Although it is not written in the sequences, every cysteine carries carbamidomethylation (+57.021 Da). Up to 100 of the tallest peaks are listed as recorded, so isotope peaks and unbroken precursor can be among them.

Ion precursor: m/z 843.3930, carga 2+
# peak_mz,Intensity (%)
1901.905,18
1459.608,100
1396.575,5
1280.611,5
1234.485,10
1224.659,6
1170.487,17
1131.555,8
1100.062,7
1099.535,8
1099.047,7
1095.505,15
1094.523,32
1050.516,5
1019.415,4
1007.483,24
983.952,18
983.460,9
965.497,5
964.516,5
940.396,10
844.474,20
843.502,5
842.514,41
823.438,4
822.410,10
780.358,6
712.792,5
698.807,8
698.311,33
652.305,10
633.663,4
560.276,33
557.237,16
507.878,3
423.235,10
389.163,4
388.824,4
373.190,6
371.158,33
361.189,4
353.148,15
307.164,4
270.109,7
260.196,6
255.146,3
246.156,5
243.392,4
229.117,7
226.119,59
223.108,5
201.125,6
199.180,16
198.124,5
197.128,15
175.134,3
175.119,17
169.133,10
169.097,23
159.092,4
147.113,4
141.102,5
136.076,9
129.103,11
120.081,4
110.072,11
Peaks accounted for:
175.119 → y(1) +R
423.235 → y(3) +FT
652.305 → y(6) +GGD
780.358 → y(7) +Q
940.396 → y(8) +C
1234.485 → y(10) +FM[Oxidation]
1459.608 → y(12) +PQ
199.180 → a(2)
373.190 → int PQF
120.081 → imm. F
Top candidate: IIPQFM[Oxidation]CQGGDFTR
Match confidence: confident
Also possible: -
Modified residues: oxidation on M6; Molecular formula: C73H112N20O22S2; Calculated mass: 1684.7701 Da; Mass error: +0.8 ppm; Explained intensity: 23%; Bonds covered: 7 of 13; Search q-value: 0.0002; Protein match: Peptidyl-prolyl cis-trans isomerase (Tb11.03.0250, Q387G2); Neutral mass: 1684.771 Da; Order taken from the database: P3-Q4, F5-M6, G9-D11, F12-T13

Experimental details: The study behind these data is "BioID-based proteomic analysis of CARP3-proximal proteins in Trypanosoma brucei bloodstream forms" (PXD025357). Sample origin: Trypanosoma brucei. Sample conditions: material: cells; time: bloodstream form. The protease used was trypsin. Spectra were acquired on Q Exactive. Peaks come from MaxQuant's processed lists, in which most multiply charged fragments are given as 1+.